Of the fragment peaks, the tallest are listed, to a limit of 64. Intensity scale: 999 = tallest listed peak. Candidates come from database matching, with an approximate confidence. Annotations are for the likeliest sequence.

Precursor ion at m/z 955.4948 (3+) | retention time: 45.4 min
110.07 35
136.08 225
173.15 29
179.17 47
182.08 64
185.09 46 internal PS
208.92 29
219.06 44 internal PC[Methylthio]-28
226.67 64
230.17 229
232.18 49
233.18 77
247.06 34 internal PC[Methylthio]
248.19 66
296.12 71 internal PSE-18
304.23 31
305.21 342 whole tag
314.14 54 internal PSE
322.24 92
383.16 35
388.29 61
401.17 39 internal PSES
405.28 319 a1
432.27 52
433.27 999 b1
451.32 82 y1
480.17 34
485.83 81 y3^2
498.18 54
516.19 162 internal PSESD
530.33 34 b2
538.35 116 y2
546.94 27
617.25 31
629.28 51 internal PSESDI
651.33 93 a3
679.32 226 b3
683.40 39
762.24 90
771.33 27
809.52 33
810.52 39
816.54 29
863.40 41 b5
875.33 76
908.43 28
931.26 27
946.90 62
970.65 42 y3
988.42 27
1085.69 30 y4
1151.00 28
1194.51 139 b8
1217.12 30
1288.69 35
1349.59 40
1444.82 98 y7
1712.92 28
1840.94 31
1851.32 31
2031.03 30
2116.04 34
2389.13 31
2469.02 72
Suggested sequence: [TMTpro]-QPC[Methylthio]PSESDIITEEDK[TMTpro]SK[TMTpro]
Conf.: 99%
Elemental formula: C103[13C]21H205N23[15N]6O42S2
Calculated mass: 2863.4765 Da
Error: -4.9 ppm
Bonds covered: 10 of 16
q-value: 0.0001
From protein: PC4 and SFRS1-interacting protein (PSIP1, O75475)
Residues whose order the peaks leave open: P4-S5, E6-D8, T11-E13

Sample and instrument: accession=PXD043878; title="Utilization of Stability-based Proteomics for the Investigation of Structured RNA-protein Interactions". Organism: Homo sapiens. Cleavage enzyme: trypsin. These are HCD spectra acquired on Orbitrap Exploris 480.